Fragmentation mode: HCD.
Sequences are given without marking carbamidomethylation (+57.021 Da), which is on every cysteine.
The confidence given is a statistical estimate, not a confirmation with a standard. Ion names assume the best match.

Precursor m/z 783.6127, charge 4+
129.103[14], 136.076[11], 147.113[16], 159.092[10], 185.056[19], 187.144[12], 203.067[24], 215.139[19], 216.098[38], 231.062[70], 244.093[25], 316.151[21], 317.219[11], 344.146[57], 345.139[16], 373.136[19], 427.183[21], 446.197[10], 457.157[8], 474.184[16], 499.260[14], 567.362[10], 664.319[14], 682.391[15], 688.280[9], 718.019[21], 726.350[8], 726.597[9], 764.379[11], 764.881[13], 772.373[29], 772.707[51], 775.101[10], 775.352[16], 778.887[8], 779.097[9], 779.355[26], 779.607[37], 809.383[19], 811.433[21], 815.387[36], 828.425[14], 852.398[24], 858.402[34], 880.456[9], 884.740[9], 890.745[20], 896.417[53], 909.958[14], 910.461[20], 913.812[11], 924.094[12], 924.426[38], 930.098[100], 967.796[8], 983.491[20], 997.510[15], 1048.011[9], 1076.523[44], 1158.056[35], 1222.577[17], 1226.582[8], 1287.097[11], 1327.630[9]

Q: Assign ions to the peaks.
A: y1 +K 147.113, y3 +AV 317.219, y5 +HL 567.362, y6 +D 682.391, y7 +E 811.433, y8 +W 997.510, y8++ 499.260, y10 +ND 1226.582, y11 +T 1327.630, y11++ 664.319, y13++ +SL 764.379, y14++ +K 828.425, y15++ +Y 909.958, y16++ +F 983.491, y17++ +E 1048.011, y18++ +G 1076.523, y18+++ 718.019, y19++ +Y 1158.056, y19+++ 772.373, y20++ +E 1222.577, y20+++ 815.387, y21++ +E 1287.097, y21+++ 858.402, y22+++ +N 896.417, y23+++ +T 930.098, y24+++ +I 967.796, b2 +DD 231.062, b3 +I 344.146, b6 +TNE 688.280, y1-H2O 129.103, b4-H2O 427.183, a2 203.067, a3 316.151, parent-NH3++++ 779.355, internal-IT-CO 187.144, internal-IT 215.139, internal-TN 216.098, internal-NE 244.093, internal-TNE 345.139, internal-NEE 373.136, internal-TNEE 474.184, immonium Y 136.076, immonium W 159.092, y13++ iso1 764.881, y19+++ iso1 772.707, parent-NH3++++ iso1 779.607, y15++ iso1 910.461

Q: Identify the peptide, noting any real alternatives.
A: DDITNEEYGEFYKSLTNDWEDHLAVK (0.99)